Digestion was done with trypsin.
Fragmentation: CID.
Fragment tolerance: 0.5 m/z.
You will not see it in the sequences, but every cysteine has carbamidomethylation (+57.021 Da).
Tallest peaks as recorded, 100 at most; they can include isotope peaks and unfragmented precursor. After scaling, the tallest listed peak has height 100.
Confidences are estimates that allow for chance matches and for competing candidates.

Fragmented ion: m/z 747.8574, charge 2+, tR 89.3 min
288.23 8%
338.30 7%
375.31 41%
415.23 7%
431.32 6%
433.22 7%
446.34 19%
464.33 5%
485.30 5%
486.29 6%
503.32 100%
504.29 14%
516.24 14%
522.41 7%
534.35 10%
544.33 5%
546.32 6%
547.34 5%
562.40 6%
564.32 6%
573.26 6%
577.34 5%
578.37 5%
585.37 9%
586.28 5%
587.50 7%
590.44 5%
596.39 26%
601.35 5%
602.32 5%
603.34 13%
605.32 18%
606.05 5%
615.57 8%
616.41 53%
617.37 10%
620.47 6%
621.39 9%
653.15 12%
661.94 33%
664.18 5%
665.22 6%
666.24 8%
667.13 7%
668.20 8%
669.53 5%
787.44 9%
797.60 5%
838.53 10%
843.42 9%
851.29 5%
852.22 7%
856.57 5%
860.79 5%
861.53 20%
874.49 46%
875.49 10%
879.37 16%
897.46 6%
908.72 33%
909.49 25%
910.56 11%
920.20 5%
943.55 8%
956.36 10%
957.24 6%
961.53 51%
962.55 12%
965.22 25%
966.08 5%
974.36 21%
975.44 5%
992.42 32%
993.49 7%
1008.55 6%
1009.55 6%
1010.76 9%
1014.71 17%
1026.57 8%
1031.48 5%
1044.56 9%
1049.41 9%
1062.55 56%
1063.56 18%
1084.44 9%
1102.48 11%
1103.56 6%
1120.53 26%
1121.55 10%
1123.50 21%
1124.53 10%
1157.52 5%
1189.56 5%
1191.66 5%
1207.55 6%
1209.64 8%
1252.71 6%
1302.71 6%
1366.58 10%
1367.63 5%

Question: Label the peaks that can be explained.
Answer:
- y2, 288.23
- y3, 375.31
- y4, 446.34
- y5, 503.32
- y6, 616.41
- y8, 874.49
- y9, 961.53
- y10, 1062.55
- y11, 1209.64
- y11^2, 605.32
- y12^2, 661.94
- b4, 433.22
- b5, 534.35
- b6, 621.39
- b8, 879.37
- b9, 992.42
- b10, 1049.41
- b11, 1120.53
- b12, 1207.55
- y5-H2O, 485.30
- y5-NH3, 486.29
- y8-H2O, 856.57
- y9-H2O, 943.55
- y10-H2O, 1044.56
- y11-H2O, 1191.66
- b4-H2O, 415.23
- b5-H2O, 516.24
- b6-H2O, 603.34
- b9-H2O, 974.36
- b10-H2O, 1031.48
- b11-H2O, 1102.48
- b12-H2O, 1189.56
- b13-H2O, 1302.71
- y5 iso1, 504.29
- y6 iso1, 617.37
- y8 iso1, 875.49
- y9 iso1, 962.55
- b9-H2O iso1, 975.44
- b9 iso1, 993.49
- y10 iso1, 1063.56
- b11-H2O iso1, 1103.56
- b11 iso1, 1121.55

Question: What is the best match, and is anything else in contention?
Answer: GDLM[+15.9949]TSEELGASIR
Confidence: almost certain

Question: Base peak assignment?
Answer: The peak at m/z 503.32 is assigned to y5, which represents the last 5 residues (GASIR), charge 1+.

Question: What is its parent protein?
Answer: Transcriptional regulator (B9G79_12900, A0A1Z3NAA0, Bdellovibrio bacteriovorus), residues 21 to 34.

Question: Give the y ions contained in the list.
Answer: y2, y3, y4, y5, y6, y8, y9, y10, y11 and y12.